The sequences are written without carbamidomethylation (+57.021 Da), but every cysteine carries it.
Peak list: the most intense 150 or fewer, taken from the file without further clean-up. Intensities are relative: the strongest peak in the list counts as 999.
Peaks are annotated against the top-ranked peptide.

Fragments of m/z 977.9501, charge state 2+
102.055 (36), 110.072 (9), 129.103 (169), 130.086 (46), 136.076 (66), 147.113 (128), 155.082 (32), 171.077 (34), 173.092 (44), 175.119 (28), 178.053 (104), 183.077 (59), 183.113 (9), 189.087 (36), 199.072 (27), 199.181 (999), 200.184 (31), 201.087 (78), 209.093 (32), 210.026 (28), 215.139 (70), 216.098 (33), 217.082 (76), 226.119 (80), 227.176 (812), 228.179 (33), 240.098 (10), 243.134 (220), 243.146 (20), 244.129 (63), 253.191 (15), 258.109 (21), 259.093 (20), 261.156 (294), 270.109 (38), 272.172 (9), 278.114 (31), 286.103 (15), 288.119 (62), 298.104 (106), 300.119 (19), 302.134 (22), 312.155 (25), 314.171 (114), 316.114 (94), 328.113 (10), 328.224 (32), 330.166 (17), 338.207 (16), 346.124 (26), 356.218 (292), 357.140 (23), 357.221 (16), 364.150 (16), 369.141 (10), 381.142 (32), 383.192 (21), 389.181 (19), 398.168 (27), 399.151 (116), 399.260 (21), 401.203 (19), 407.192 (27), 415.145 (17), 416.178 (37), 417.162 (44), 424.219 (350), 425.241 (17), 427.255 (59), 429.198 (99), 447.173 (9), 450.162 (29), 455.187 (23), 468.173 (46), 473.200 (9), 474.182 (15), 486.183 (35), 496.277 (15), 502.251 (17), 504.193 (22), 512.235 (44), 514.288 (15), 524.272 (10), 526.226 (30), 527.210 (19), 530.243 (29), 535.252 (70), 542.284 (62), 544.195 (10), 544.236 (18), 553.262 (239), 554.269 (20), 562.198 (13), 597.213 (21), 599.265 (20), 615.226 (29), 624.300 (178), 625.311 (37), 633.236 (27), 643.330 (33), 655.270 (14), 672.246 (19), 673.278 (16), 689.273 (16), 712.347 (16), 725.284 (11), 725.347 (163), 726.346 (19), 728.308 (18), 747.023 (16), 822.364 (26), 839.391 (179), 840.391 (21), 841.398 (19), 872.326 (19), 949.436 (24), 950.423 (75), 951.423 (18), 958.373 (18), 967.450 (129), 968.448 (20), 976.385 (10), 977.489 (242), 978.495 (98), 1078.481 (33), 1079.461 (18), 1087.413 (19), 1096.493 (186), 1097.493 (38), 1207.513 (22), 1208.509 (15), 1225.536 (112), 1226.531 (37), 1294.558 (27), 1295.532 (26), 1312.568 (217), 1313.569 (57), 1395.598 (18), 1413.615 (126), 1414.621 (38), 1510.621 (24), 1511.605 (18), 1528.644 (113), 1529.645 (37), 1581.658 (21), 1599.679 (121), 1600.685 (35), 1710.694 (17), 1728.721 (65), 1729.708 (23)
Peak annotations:
102.055  imm E
129.103  y(1)-H2O
130.086  y(1)-NH3
136.076  imm Y
147.113  y(1)
155.082  int. TA-H2O
171.077  int. TS-H2O
173.092  int. TA
183.077  int. EA-H2O
189.087  int. TS
199.072  int. DT-H2O
199.181  a(2)
200.184  a(2) 13C
201.087  int. EA
215.139  int. LE-CO
216.098  int. NT
217.082  int. DT
227.176  b(2)
228.179  b(2) 13C
240.098  int. EQ-H2O
243.134  int. LE
243.146  y(2)-H2O
244.129  y(2)-NH3
258.109  int. EQ
259.093  int. EE
261.156  y(2)
270.109  int. ADT-H2O
278.114  int. YN
288.119  int. ADT
298.104  int. EAD-H2O
302.134  int. TAE
314.171  int. LEA
316.114  int. EAD
328.113  int. SEE-H2O
328.224  a(3)
338.207  b(3)-H2O
346.124  int. SEE
356.218  b(3)
357.221  b(3) 13C
364.150  int. AEY
399.260  a(4)
407.192  y(3)-NH3
416.178  int. NTAE
417.162  int. EADT
424.219  y(3)
427.255  b(4)
429.198  int. LEAD
447.173  int. TSEE
473.200  int. EQNT
474.182  int. SEEQ
514.288  a(5)
524.272  b(5)-H2O
535.252  y(4)-H2O
542.284  b(5)
553.262  y(4)
554.269  y(4) 13C
624.300  y(5)
643.330  b(6)
712.347  b(7)-H2O
725.347  y(6)
726.346  y(6) 13C
822.364  y(7)-NH3
839.391  y(7)
840.391  y(7) 13C
841.398  y(7) 13C2
949.436  y(8)-H2O
950.423  y(8)-NH3
951.423  y(8)-NH3 13C
967.450  y(8)
968.448  y(8) 13C
1078.481  y(9)-H2O
1079.461  y(9)-NH3
1096.493  y(9)
1097.493  y(9) 13C
1207.513  y(10)-H2O
1208.509  y(10)-H2O 13C
1225.536  y(10)
1226.531  y(10) 13C
1294.558  y(11)-H2O
1295.532  y(11)-NH3
1312.568  y(11)
1313.569  y(11) 13C
1395.598  y(12)-H2O
1413.615  y(12)
1414.621  y(12) 13C
1510.621  y(13)-H2O
1511.605  y(13)-NH3
1528.644  y(13)
1529.645  y(13) 13C
1581.658  y(14)-H2O
1599.679  y(14)
1600.685  y(14) 13C
1728.721  y(15)
Leading candidate: ILEADTSEEQNTAEYNK
Est. probability: 99%
PTMs: none | Molecular formula: C81H127N21O35 | Precursor mass error: +2.7 ppm | Share of listed intensity explained: 82% | Stretches of unproven order: none

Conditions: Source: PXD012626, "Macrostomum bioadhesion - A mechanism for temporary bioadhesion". Sample source (organism): Macrostomum lignano. Recorded for this sample: strain: DV1; material: tail tissue; extract: deglycosylated. The proteins underwent trypsin digestion. Run on Q Exactive, fragmented with HCD.